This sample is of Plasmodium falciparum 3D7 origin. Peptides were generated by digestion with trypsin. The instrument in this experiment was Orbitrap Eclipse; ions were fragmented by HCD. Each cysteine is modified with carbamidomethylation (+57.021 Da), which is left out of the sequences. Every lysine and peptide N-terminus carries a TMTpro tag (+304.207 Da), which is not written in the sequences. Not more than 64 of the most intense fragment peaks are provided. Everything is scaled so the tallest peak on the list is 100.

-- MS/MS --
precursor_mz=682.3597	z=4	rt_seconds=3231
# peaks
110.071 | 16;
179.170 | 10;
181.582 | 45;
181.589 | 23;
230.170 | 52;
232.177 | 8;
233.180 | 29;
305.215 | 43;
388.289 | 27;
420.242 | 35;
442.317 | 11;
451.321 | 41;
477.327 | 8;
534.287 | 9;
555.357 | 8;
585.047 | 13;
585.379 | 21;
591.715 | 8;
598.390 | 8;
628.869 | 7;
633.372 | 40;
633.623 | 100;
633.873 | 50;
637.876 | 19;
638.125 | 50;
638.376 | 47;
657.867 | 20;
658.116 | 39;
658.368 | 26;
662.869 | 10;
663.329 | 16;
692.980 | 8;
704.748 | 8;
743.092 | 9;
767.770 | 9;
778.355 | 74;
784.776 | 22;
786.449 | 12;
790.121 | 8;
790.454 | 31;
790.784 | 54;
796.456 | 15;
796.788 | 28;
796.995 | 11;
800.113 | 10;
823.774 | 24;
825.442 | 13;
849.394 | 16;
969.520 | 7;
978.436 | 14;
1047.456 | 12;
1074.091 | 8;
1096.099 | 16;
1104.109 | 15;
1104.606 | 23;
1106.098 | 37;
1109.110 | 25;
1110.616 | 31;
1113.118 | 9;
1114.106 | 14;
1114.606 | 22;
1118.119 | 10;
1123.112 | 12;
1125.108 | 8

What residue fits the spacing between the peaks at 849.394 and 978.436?
Difference 129.042, in line with glutamate (E) (residue mass 129.043).

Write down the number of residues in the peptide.
It contains 12 residues.

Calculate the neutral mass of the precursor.
2725.410 Da, found by subtracting 1.00728 from the m/z and multiplying the difference by 4.

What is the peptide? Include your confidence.
DNEDAES(ph)VKS(ph)KK
Probability: 0.99

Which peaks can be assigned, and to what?
305.215 whole tag; 420.242 b1; 442.317 y2²⁺; 451.321 y1; 534.287 b2; 657.867 precursor-H3PO4⁴⁺; 658.116 precursor-H3PO4⁴⁺ 13C; 658.368 precursor-H3PO4⁴⁺ 13C2; 663.329 b3; 692.980 y4-H3PO4²⁺; 778.355 b4; 849.394 b5; 978.436 b6; 1047.456 b7-H3PO4